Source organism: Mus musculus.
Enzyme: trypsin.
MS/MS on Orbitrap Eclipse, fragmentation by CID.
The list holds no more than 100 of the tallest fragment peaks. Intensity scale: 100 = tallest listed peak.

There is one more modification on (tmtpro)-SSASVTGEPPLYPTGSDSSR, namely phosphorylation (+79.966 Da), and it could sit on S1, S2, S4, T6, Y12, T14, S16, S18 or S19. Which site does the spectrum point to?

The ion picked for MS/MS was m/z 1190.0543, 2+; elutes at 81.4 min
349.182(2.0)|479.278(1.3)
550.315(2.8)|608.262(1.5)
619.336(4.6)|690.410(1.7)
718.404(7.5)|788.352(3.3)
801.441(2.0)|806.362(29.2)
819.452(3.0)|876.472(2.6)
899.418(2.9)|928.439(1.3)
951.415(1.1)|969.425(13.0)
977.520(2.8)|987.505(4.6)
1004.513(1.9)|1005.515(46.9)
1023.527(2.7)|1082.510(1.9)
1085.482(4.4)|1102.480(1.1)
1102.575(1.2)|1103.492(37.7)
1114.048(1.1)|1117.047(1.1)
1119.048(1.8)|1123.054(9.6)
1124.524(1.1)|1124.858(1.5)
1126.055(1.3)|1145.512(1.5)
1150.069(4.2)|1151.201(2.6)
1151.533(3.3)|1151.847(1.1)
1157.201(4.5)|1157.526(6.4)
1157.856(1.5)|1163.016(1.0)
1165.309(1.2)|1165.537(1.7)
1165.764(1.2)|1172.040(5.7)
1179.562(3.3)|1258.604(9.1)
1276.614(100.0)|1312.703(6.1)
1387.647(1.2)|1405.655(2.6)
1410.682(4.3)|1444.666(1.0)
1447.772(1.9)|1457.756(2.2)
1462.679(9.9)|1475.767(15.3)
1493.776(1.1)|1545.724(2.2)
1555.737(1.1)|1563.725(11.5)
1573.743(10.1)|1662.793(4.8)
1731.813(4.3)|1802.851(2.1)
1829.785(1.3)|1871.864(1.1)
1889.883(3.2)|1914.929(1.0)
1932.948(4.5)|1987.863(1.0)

When tested against b2 at 479.278, b3 at 550.315 and y17 at 1829.785, the placement at S4 holds and the placement at S2 does not. y15 at 1563.725 and y16 at 1662.793 can be matched with the modification on S4, but not with it on T6. The evidence from b2 at 479.278, b3 at 550.315 and y17 at 1829.785 fits S4 and not S1. It sits on S4: (tmtpro)-SSAS(ph)VTGEPPLYPTGSDSSR.

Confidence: very high
Labelled peaks: y12 1276.614; b8-H3PO4 1005.515; b8 1103.492; y8 806.362; b12-H3PO4 1475.767; y9 969.425; y15 1563.725; b12 1573.743; y14 1462.679; y12-H2O 1258.604; b5-H3PO4 718.404; b11-H3PO4 1312.703; y16 1662.793; b4-H3PO4 619.336; b17-H3PO4 1932.948; b8-H2O 1085.482; y17-H3PO4 1731.813; b11 1410.682; y11 1179.562; y8-H2O 788.352; y19-H3PO4 1889.883; b6-H3PO4 819.452; b6-H2O 899.418; b3 550.315; y13 1405.655; b7-H3PO4 876.472; y15-H2O 1545.724; y18-H3PO4 1802.851; y3 349.182; y10 1082.510; y6 608.262; b2 479.278; y17 1829.785; b9-H3PO4 1102.575; y13-H2O 1387.647; y9-H2O 951.415; b12-H2O 1555.737; y19 1987.863; y14-H2O 1444.666